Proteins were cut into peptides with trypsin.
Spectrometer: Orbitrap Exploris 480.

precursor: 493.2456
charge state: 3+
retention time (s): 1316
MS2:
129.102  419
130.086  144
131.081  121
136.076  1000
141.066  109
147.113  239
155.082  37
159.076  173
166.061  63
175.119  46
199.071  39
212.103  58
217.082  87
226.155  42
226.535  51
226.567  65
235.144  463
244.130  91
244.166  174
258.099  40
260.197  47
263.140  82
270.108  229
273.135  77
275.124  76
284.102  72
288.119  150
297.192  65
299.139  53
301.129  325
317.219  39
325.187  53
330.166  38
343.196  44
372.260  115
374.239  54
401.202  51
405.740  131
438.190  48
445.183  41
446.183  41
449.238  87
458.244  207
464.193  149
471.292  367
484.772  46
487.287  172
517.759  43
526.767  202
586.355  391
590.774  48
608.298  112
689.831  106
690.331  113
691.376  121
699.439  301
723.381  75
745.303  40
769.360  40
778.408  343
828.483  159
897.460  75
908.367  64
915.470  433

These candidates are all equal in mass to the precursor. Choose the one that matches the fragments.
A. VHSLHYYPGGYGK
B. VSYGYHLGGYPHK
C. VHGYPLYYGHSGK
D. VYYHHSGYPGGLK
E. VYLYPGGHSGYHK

D; VYYHHSGYPGGLK.

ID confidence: firm
Marked peaks: y1-H2O = 129.10, y1-NH3 = 130.09, Y immonium = 136.08, y1 = 147.11, internal PG = 155.08, internal PGG = 212.10, a2 = 235.14, y2 = 260.20, b2 = 263.14, internal YH-CO = 273.14, internal HH = 275.12, internal YH = 301.13, y3 = 317.22, internal PGGL = 325.19, y4 = 374.24, internal YHH = 438.19, internal HSGY = 445.18, y9-H2O++ = 449.24, y9++ = 458.24, internal YYH = 464.19, y5 = 471.29, y10-H2O++ = 517.76, y10++ = 526.77, y11++ = 608.30, y12++ = 689.83, y12++ isotope = 690.33, y7 = 691.38, y8 = 778.41, y9-H2O = 897.46, y9 = 915.47